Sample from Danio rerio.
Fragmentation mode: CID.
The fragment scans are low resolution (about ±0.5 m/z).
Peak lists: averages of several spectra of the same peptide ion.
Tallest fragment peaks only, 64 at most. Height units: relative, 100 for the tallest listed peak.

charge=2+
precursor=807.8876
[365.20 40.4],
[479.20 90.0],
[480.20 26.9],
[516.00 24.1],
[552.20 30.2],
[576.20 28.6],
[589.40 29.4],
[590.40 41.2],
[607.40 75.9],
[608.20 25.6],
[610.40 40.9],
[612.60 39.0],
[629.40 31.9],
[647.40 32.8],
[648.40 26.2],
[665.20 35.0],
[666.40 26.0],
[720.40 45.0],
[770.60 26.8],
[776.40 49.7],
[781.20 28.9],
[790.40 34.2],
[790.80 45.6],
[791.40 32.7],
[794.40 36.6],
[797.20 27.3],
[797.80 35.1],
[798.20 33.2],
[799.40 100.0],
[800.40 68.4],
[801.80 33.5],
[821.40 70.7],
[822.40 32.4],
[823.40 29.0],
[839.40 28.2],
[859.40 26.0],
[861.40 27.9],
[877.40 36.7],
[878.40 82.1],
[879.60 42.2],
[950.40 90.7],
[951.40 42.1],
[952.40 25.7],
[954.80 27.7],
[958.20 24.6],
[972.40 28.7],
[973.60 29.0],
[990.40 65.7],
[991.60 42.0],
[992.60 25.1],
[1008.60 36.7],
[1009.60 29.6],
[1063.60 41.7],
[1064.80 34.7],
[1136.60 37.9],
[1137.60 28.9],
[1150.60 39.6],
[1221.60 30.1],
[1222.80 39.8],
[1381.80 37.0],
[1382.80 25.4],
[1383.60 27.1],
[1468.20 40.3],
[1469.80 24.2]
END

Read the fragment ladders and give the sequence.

For precursor m/z 807.8876 and charge 2+: neutral mass 1613.761 Da.

y series, C-terminal end first, starting from the mass of water plus a proton (19.018):
y(n) 365.20: +346.18 = an unassigned stretch
y(n) 479.20: +114.00 = N
y(n) 607.40: +128.20 = K/Q
y(n) 720.40: +113.00 = L/I
y(n) 821.40: +101.00 = T
y(n) 950.40: +129.00 = E
y(n) 1063.60: +113.20 = L/I
y(n) 1150.60: +87.00 = S
y(n) 1221.60: +71.00 = A
Last y ion to MH+: 393.17 = an unassigned stretch

b ladder, starting at 1.007 for a proton, read from the N-terminus:
b(n) 552.20: +551.19 = an unassigned stretch
b(n) 665.20: +113.00 = L/I
b(n) 794.40: +129.20 = E
b(n) 1008.60: +214.20 = a gap, perhaps D + V, or L/I + T
b(n) 1136.60: +128.00 = K/Q
b(n) 1381.80: +245.20 = a gap, perhaps M + N
Step from the last b ion to MH+ less water: 214.96 = a gap, perhaps K/Q + S, or N + T

Given the precursor mass, the b ion at 1381.80 and the y ion at 365.20 break bonds that are 131.22 apart: M

So far the sequence reads [393.17]ASLETL(K/Q)NM[214.96], with masses in place of the unread parts. Any L could be I.

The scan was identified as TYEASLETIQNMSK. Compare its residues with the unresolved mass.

393.17: TYE, 393.154 by calculation
214.96: SK, 215.127 by calculation
Total: 1613.761 Da calculated, 1613.761 Da from the precursor.

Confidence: 99%
Identified fragments: y3 = 365.20, y4 = 479.20, y4 isotope = 480.20, b5 = 552.20, y5-H2O = 589.40, y5 = 607.40, b6-H2O = 647.40, b6 = 665.20, y6 = 720.40, b7-H2O = 776.40, b7 = 794.40, y7 = 821.40, y7 isotope = 822.40, b8-H2O = 877.40, y8 = 950.40, y8 isotope = 951.40, b9 = 1008.60, b9 isotope = 1009.60, y9 = 1063.60, b10 = 1136.60, b10 isotope = 1137.60, y10 = 1150.60, y11 = 1221.60, b12 = 1381.80, b12 isotope = 1382.80